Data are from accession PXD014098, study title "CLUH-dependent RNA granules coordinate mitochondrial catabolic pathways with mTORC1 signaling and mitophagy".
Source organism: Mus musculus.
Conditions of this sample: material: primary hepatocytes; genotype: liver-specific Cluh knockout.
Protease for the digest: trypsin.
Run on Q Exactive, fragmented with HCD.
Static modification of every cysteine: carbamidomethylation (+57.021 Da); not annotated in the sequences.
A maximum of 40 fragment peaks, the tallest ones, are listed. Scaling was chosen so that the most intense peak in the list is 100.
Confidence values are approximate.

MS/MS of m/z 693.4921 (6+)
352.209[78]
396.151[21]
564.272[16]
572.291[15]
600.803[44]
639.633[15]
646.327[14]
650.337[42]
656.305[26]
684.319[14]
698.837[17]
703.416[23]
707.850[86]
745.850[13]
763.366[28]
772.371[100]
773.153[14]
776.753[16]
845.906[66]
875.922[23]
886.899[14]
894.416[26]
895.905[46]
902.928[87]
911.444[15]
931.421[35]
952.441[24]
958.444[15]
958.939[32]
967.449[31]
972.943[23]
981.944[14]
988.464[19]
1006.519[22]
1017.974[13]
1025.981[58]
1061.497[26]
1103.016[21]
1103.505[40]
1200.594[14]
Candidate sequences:
- FLEEHPGGEEVLREQAGGDATENFEDVGHSTDARELSK [fairly confident]
Molecular formula: C175H267N51O67; Precursor mass error: +0.9 ppm; Share of listed intensity explained: 79%; Cleavages seen: 15 of 37; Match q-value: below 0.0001; Protein: Cytochrome b5 (Cyb5a, P56395); Organism: Mus musculus; Measured neutral mass: 4154.909 Da
Marked peaks: y6 703.416, y6++ 352.209, y9 1006.519, y10++ 572.291, y11 1200.594, y11++ 600.803, y12++ 650.337, y13++ 707.850, y14++ 772.371, y15++ 845.906, y15+++ 564.272, y16++ 902.928, y17++ 967.449, y18++ 1017.974, b5 656.305, b15++ 875.922, b16++ 911.444, b19++ 1025.981, b19+++ 684.319, b20++ 1061.497, y14-H2O++ 763.366, y16-NH3++ 894.416, y17-H2O++ 958.444, y17-NH3++ 958.939, b21-H2O++ 1103.016, b21-NH3++ 1103.505, int. EEH 396.151